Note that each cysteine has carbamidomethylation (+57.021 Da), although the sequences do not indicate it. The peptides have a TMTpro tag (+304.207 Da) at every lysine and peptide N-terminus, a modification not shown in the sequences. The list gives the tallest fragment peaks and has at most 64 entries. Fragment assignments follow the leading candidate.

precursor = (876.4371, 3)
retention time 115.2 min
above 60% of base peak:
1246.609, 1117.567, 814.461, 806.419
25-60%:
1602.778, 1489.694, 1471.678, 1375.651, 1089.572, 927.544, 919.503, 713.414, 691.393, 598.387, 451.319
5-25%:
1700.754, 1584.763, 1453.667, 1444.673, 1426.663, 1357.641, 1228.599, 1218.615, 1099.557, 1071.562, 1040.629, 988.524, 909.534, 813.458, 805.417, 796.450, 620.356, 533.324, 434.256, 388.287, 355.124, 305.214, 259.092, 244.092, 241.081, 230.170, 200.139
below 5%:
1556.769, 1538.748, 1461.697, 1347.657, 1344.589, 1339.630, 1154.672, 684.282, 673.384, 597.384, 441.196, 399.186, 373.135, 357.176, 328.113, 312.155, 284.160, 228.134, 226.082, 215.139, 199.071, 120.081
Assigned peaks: y1 +K at 451.319 | y2 +F at 598.387 | y3 +D at 713.414 | y4 +T at 814.461 | y5 +L at 927.544 | y6 +L at 1040.629 | y7 +N at 1154.672 | b1 +E at 434.256 | b2 +V at 533.324 | b3 +S at 620.356 | b4 +A at 691.393 | b5 +D at 806.419 | b6 +L at 919.503 | b9 +S(ph)EE at 1344.589 | b12 +ENL at 1700.754 | y4-H2O at 796.450 | y5-H2O at 909.534 | b4-H2O at 673.384 | b7-H3PO4 at 988.524 | b8-H3PO4 at 1117.567 | b9-H3PO4 at 1246.609 | b10-H3PO4 at 1375.651 | b11-H3PO4 at 1489.694 | b12-H3PO4 at 1602.778 | internal NL-CO at 200.139 | internal LT at 215.139 | internal EN-H2O at 226.082 | internal NL at 228.134 | internal EE-H2O at 241.081 | internal EN at 244.092 | internal EE at 259.092 | internal EEN-H2O at 355.124 | internal ENL at 357.176 | internal EEN at 373.135 | Imm-F at 120.081 | intact tag at 305.214
Candidate sequences:
* EVSADLS(ph)EEENLLTDFK	99%
Elemental formula: C99[13C]14H182N21[15N]4O43P
Matched intensity: 78%
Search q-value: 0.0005
From protein: Receptor-type tyrosine-protein phosphatase zeta (Ptprz1, Q62656)
Residues: 570-586
Precursor neutral mass: 2626.289 Da
Residues whose order the peaks leave open: S7-E9

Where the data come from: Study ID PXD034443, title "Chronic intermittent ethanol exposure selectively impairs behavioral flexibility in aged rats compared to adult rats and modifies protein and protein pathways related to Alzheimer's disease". The sample is from Rattus norvegicus. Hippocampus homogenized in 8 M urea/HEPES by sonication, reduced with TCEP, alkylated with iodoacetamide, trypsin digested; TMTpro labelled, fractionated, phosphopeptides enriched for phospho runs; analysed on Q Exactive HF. Recorded for this sample: material: hippocampus; time: aged (70 weeks old at start); extract: phosphopeptide enrichment; tmt mix: ethanol gavage and water gavage rats; fraction: 11. Cleaved with trypsin. Spectrometer: Q Exactive HF.